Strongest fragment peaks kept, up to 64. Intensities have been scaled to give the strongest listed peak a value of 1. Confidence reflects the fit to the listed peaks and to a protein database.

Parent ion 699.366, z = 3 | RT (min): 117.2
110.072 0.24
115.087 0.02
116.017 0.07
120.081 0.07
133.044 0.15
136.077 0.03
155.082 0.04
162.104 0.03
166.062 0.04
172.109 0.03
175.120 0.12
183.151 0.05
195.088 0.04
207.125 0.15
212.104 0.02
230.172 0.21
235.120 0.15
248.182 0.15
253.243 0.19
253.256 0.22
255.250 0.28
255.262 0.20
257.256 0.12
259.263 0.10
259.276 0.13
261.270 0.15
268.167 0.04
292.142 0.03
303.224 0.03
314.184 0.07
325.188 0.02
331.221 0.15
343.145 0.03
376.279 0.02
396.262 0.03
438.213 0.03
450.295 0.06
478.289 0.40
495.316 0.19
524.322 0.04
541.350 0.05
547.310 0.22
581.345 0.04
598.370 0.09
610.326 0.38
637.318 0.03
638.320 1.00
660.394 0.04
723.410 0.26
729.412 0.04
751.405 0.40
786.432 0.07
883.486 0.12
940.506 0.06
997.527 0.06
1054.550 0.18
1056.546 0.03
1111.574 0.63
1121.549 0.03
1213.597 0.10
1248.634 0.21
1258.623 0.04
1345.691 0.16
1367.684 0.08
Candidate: (+229.16)-TFC(+57.02)IPHGGGGPGMGPIGVR
Reliability: 0.99
Could also be: -
Modified residues: a TMT 6/10/11-plex tag on the N-terminus and carbamidomethylation on C3
Molecular formula: C89[13C]4H147N26[15N]O24S2
Cleavages seen: 15 of 18
Protein match: Glycine cleavage system P protein (MGAL_10B068987, A0A8B6EPE6)
Location: 366-384
Protein's organism: Mytilus galloprovincialis
Order taken from the database: P15-V18
Assignments:
imm H 110.072
imm F 120.081
imm C(cam) 133.044
internal-GP 155.082
y1 175.120
internal-HG 195.088
internal-PH-CO 207.125
internal-GGP 212.104
tag ion 230.172
internal-PH 235.120
internal-GPI 268.167
internal-PHG 292.142
a1 303.224
y3-NH3 314.184
internal-GPIG 325.188
b1 331.221
internal-GPGM 343.145
a2 450.295
b2 478.289
y5-NH3 524.322
y5 541.350
y6-NH3 581.345
y6 598.370
a3 610.326
b3 638.320
a4 723.410
y7 729.412
b4 751.405
y8 786.432
y9 883.486
y10 940.506
y11 997.527
y12 1054.550
y13 1111.574
b10 1213.597
y14 1248.634
y15 1345.691
b12 1367.684

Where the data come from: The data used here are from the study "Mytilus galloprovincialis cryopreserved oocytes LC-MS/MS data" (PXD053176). The sample was obtained from Mytilus galloprovincialis. Conditions of this sample: material: oocytes; multiplexed conditions: seawater control, DMSO 1.5 M, ethylene glycol 1.5 M, each cryoprotectant with flash freezing or monitored slow freezing; fraction: 8. The protease used was trypsin. Measurements were performed with LTQ Orbitrap Elite as the instrument.